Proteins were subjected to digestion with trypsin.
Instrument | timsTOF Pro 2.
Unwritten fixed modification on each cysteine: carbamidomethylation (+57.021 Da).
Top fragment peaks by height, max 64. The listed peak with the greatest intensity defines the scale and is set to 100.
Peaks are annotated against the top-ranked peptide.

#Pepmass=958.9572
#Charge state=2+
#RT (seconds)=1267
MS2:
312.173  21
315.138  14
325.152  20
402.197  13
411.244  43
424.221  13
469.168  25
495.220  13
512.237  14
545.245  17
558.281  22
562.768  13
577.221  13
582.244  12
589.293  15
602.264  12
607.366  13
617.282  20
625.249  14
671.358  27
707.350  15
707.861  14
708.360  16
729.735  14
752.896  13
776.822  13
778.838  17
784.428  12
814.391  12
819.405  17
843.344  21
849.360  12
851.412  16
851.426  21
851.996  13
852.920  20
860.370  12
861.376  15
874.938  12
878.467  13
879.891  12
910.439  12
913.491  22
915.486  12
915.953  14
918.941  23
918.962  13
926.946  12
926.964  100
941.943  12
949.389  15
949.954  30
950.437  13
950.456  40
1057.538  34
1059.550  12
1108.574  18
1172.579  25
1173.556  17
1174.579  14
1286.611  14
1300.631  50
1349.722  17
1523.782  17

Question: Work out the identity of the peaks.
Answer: 312.17 y2 | 411.24 y3 | 558.28 y4 | 589.29 a7 | 607.37 y5-CH4SO | 617.28 b7 | 671.36 y5 | 707.35 y12 2+ | 814.39 y15-NH3 2+ | 843.34 b9-NH3 | 851.41 y16 2+ | 860.37 b9 | 913.49 y7 | 949.95 prec-H2O 2+ | 950.46 prec-NH3 2+ | 1057.54 y9 | 1108.57 y10-CH4SO | 1172.58 y10 | 1300.63 y11 | 1523.78 y14-CH4SO

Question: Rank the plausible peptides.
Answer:
#1 SQGGSSLQDGSLELM(+15.99)VHR - confident, 99%

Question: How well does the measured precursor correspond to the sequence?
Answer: The theoretical m/z is 958.9602, which gives an error of -3.1 ppm.

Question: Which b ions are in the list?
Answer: b7 and b9.

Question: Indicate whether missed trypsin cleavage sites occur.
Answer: It has none.